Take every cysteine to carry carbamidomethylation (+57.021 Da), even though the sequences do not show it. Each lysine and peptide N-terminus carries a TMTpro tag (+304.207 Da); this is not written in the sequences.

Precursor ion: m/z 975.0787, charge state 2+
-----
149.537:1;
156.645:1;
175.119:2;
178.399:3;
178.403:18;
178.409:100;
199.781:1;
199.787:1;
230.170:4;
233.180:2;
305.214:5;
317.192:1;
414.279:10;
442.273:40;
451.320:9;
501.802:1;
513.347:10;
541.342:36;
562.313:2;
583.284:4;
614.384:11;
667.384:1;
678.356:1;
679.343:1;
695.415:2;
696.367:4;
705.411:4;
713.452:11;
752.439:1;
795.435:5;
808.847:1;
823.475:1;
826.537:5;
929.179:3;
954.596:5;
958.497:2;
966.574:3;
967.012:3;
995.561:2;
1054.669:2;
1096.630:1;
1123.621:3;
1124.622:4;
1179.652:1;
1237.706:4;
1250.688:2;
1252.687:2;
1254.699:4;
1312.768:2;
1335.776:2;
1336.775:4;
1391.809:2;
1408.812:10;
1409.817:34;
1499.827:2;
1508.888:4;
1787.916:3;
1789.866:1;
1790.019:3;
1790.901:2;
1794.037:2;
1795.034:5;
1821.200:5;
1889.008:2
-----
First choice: HVPGGGSVQIVYK (prob. 0.99)
Chemical formula: C77[13C]14H147N19[15N]4O23
Calculated mass: 1948.1391 Da
Precursor error: +1.9 ppm
Intensity explained: 40%
Bond coverage: 9 of 12
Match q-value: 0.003
From protein: Microtubule-associated protein tau (MAPT, P10636)
Residues: 616-628
Neutral mass: 1948.143 Da
Assignments: 305.214 tag ion, 414.279 a1+, 442.273 b1+, 451.320 y1+, 513.347 a2+, 541.342 b2+, 562.313 b9++, 614.384 y2+, 695.415 b4+, 713.452 y3+, 752.439 b5+, 826.537 y4+, 954.596 y5+, 995.561 b8+, 1123.621 b9+, 1237.706 y9-NH3+, 1335.776 b11+, 1408.812 y11+

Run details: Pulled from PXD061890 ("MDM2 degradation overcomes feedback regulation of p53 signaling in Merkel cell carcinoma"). Sample species: Homo sapiens. Protease used: trypsin. Fragment spectra were generated by HCD and measured on Orbitrap Fusion Lumos.